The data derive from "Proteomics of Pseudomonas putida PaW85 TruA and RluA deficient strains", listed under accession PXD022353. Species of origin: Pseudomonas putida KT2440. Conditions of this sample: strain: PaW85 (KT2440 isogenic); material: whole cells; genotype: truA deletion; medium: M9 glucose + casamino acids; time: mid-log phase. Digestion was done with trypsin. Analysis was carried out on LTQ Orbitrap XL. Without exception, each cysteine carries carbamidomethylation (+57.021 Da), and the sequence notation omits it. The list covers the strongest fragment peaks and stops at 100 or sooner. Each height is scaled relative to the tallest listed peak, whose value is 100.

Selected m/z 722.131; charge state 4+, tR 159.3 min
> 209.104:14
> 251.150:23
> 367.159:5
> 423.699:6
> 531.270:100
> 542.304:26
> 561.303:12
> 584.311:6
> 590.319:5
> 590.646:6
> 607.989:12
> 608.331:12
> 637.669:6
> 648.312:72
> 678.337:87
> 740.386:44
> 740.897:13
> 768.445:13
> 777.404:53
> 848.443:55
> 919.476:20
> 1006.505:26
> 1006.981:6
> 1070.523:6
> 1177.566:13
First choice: TPHLLAIQSHVVFGHAGNSAAVFPMQR
Est. probability: 90%
Not ruled out: none in contention
PTMs: none
Formula: C130H201N39O34S
Monoisotopic mass: 2884.4919 Da
Bond coverage: 8 of 26
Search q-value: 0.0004
From protein: Pyridoxal kinase PdxY (pdxY, Q88C26)
Position in protein: 4-30
Organism: Pseudomonas putida
Fragment assignments: 531.27 y4, 678.34 y5, 777.40 y6, 848.44 y7, 919.48 y8, 1006.51 y9, 1177.57 y11, 1070.52 y20^2, 209.10 internal HA, 251.15 internal HL